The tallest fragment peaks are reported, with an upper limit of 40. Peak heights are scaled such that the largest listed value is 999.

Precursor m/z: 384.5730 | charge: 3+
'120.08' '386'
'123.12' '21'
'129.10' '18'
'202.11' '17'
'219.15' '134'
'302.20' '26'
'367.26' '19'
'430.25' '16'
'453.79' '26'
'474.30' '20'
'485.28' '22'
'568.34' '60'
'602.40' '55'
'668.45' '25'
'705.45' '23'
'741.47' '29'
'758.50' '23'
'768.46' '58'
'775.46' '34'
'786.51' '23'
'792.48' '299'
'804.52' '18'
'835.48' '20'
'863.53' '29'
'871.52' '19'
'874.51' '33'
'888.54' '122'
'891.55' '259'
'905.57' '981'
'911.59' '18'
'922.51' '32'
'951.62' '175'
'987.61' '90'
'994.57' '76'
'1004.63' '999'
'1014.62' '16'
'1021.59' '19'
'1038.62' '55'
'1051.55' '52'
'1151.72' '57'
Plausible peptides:
  FVFRKVRSL, near certain, 99%
Formula: C55H90N16O11; Theoretical neutral mass: 1150.6975 Da; Precursor error: -0.3 ppm; Matched intensity: 64%; Cleavages seen: 5 of 8; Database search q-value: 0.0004
Matched peaks:
y4+	474.30
y5+	602.40
y6+	758.50
y7+	905.57
y8+	1004.63
y6-NH3+	741.47
y7-NH3+	888.54
y8-NH3+	987.61
a2+	219.15
imm F	120.08

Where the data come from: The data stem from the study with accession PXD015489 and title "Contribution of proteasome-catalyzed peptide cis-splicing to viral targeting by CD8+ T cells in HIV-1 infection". The specimen is from Homo sapiens. Recorded for this sample: strain: C8166; material: T cell line cells; treatment: uninfected; extract: HLA class I-bound peptides (W6/32 immunoprecipitation). A protease was not used on the sample before the peptides were measured. Instrument | Orbitrap Fusion Lumos.